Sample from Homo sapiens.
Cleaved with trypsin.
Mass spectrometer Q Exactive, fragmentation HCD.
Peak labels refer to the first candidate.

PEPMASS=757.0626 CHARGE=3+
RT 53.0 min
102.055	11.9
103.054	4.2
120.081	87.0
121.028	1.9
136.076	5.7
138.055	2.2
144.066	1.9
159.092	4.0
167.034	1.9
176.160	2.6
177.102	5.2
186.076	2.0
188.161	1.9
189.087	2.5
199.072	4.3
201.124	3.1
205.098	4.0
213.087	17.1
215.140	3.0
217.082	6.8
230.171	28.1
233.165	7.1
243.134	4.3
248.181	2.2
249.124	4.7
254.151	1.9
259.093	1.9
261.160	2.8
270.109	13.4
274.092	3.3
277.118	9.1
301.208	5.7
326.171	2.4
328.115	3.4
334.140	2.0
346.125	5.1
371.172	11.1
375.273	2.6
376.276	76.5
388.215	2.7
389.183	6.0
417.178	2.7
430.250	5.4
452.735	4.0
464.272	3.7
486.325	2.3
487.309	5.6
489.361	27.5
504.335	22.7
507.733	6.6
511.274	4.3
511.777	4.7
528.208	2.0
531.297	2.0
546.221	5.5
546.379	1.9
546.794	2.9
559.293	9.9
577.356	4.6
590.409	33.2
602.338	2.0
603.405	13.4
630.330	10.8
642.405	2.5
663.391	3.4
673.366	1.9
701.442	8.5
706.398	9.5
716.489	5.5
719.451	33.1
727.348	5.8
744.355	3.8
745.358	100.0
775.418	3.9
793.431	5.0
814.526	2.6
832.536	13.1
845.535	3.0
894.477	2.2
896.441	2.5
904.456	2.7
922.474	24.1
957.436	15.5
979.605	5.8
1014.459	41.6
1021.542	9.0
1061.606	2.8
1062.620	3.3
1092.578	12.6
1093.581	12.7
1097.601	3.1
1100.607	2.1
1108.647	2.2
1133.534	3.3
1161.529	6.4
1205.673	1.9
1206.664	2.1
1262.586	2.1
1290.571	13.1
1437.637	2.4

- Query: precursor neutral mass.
  2268.166 Da, from (m/z − 1.00728) × 3.

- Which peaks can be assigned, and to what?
    376.276 y1
  489.361 y2
  590.409 y3
  719.451 y4
  832.536 y5
  979.605 y6
  1108.647 y7
  301.208 b1
  430.250 b2
  559.293 b3
  630.330 b4
  745.358 b5
  957.436 b7
  1014.459 b8
  1161.529 b9
  1290.571 b10
  1437.637 b11
  701.442 y4-H2O
  814.526 y5-H2O
  727.348 b5-H2O
  531.297 a3
  602.338 a4
  1133.534 a9
  177.102 int. GF-CO
  205.098 int. GF
  213.087 int. DP
  215.140 int. TL
  233.165 int. FL-CO
  243.134 int. LE
  249.124 int. FE-CO
  259.093 int. EE
  261.160 int. FL
  270.109 int. PDG
  277.118 int. FE
  328.115 int. DPD
  334.140 int. GFE
  417.178 int. PDGF
  546.221 int. PDGFE
  102.055 immonium E
  120.081 immonium F
  230.171 intact tag

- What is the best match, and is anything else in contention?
  (tmt)-AEEADPDGFEFLETLK(tmt)
Estimated probability: 99%